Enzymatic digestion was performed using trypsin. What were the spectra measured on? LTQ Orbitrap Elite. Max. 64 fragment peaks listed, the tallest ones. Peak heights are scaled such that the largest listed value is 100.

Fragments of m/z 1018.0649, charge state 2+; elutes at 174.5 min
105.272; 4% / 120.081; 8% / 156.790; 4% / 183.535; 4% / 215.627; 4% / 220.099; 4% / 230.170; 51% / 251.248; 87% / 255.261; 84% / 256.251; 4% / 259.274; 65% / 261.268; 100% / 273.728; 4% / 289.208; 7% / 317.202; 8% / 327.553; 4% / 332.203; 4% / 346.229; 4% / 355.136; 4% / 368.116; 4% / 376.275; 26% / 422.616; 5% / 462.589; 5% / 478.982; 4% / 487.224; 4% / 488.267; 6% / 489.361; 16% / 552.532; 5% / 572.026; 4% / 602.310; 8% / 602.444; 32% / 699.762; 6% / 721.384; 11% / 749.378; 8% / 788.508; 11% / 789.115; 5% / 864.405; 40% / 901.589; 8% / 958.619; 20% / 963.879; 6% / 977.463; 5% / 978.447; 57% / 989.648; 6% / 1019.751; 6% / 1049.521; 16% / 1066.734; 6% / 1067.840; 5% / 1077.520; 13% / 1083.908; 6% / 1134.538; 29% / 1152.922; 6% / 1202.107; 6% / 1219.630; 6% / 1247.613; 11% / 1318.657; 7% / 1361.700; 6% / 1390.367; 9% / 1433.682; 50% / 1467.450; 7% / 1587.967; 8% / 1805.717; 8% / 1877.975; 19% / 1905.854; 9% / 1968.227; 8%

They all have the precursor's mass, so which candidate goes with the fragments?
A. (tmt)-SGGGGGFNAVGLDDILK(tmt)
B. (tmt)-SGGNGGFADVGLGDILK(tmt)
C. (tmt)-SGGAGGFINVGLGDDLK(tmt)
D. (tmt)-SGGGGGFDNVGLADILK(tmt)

Answer: D

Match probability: 0.99
Annotated peaks: 376.275 y1, 489.361 y2, 602.444 y3, 788.508 y5, 901.589 y6, 958.619 y7, 317.202 b1, 488.267 b4, 602.310 b6, 749.378 b7, 864.405 b8, 978.447 b9, 1077.520 b10, 1134.538 b11, 1247.613 b12, 1318.657 b13, 1433.682 b14, 289.208 a1, 346.229 a2, 721.384 a7, 1049.521 a10, 1219.630 a12, 120.081 F immonium, 230.170 whole tag